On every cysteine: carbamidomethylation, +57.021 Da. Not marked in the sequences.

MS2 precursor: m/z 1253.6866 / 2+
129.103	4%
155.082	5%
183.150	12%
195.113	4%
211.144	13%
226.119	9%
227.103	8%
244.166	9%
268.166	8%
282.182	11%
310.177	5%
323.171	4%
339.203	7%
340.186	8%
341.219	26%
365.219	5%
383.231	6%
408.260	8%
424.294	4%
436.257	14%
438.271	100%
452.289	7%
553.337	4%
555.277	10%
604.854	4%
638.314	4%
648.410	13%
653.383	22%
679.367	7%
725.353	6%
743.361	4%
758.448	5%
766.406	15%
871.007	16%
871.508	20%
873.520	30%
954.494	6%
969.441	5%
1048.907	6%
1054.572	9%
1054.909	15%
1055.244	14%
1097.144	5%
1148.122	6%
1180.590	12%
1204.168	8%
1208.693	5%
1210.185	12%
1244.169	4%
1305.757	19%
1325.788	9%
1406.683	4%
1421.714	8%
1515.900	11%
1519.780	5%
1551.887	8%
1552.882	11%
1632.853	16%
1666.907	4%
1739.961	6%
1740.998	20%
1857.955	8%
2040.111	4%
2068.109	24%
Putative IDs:
1. (ac)-GIPLATGDTSPEPELLPGAPLPPPK [90%]
Modified residues: acetylation on the N-terminus | Bonds covered: 10 of 24 | Protein's organism: Homo sapiens | Stretches of unproven order: I2-P3, L4-D8, T9-S10, P11-E12, P13-L16, P17-A19, P20-L21, P24-K25
Peak labels: 244.166 (y2); 341.219 (y3); 438.271 (y4); 648.410 (y6); 873.520 (y9); 1325.788 (y13); 1551.887 (y15); 1739.961 (y17); 1204.168 (y24²⁺); 310.177 (b3); 129.103 (y1-H2O); 195.113 (b2-H2O); 282.182 (a3); 226.119 (internal-PGA); 268.166 (internal-LPG); 323.171 (internal-PGAP); 339.203 (internal-LPGA); 340.186 (internal-PEL); 383.231 (internal-PLAT); 436.257 (internal-PGAPL); 555.277 (internal-PLATGD); 679.367 (internal-PEPELL); 1552.882 (y15+i)

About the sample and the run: Organism: Homo sapiens. The protein sample was treated with trypsin for digestion. Fragmentation method: HCD.